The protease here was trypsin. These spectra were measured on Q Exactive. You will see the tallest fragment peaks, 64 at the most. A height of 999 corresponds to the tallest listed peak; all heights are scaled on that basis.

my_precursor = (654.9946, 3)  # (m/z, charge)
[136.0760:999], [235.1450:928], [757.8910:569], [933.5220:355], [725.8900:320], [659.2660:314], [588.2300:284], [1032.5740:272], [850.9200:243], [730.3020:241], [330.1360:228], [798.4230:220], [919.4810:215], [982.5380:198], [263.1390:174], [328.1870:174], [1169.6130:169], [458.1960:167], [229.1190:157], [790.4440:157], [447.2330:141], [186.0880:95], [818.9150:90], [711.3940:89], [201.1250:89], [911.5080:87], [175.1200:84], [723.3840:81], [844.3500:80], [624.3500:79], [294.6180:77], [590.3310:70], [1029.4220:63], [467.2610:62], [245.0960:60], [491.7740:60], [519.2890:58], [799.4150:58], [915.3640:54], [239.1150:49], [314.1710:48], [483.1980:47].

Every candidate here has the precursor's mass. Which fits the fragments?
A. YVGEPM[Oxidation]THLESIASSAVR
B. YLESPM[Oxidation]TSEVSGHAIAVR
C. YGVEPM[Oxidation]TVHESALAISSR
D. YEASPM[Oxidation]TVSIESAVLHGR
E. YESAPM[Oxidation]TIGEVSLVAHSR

A - YVGEPM[Oxidation]THLESIASSAVR. Series b and y, matched ions: 10 for A, 1 for B, 4 for C, 1 for D and 1 for E.

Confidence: secure
Peak assignments: [(136.0760, "immonium Y"), (175.1200, "y_1"), (201.1250, "internal SI"), (235.1450, "a_2"), (239.1150, "internal TH"), (245.0960, "internal PM[Oxidation]"), (263.1390, "b_2"), (519.2890, "y_5"), (590.3310, "y_6"), (725.8900, "y_14-CH4SO^2"), (757.8910, "y_14^2"), (790.4440, "y_8"), (818.9150, "y_16-CH4SO^2"), (850.9200, "y_16^2"), (919.4810, "y_9"), (1032.5740, "y_10"), (1169.6130, "y_11")]